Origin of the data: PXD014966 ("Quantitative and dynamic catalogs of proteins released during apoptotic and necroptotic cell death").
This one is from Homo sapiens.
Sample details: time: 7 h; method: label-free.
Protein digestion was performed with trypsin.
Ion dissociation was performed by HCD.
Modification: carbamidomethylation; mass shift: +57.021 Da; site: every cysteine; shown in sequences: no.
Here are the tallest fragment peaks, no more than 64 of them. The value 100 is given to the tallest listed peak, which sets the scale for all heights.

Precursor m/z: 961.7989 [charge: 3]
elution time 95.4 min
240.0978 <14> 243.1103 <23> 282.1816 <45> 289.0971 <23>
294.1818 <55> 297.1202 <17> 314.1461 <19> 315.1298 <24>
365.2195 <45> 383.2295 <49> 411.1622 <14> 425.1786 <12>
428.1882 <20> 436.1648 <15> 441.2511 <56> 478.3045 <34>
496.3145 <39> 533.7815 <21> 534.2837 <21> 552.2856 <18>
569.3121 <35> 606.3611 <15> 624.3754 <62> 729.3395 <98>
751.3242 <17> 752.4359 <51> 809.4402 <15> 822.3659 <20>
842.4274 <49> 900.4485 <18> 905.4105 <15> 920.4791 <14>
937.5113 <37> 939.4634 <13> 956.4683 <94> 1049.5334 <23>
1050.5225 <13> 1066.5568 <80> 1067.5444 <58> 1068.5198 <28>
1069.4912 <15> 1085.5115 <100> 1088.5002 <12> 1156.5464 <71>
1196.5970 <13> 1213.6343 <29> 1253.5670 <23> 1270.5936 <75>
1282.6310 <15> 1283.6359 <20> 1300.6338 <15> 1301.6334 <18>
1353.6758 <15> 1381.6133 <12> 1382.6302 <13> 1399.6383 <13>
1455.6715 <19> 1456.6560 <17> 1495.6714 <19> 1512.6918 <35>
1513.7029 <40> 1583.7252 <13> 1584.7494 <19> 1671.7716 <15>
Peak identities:
- y2, 294.18
- y3, 441.25
- y4, 569.31
- y5, 729.34
- y6, 842.43
- y7, 956.47
- y8, 1085.51
- y9, 1156.55
- y10, 1270.59
- y12, 1455.67
- y13, 1512.69
- y14, 1583.73
- b3, 282.18
- b4, 383.23
- b5, 496.31
- b6, 624.38
- b7, 752.44
- b9, 937.51
- b10, 1066.56
- b11, 1213.63
- y4-NH3, 552.29
- y10-NH3, 1253.57
- y11-NH3, 1381.61
- y13-NH3, 1495.67
- b4-H2O, 365.22
- b5-H2O, 478.30
- b6-H2O, 606.36
- b9-NH3, 920.48
- b10-NH3, 1049.53
- b11-NH3, 1196.60
- b12-NH3, 1283.64
- b13-H2O, 1353.68
- int QN, 243.11
- int CQ, 289.10
- int GQE-H2O, 297.12
- int QQG, 314.15
- int GQE, 315.13
- int CQF, 436.16
- y13 iso1, 1513.70
Top candidate: PALTLQQGQEFSAGGQNAENLCQFFK [confident]
Modifications: only the fixed ones
Molecular formula: C126H191N35O41S
Calculated mass: 2882.3657 Da
Mass error: +3.2 ppm
Explained intensity: 77%
Protein: Cell division cycle-associated protein 2 (CDCA2, Q69YH5)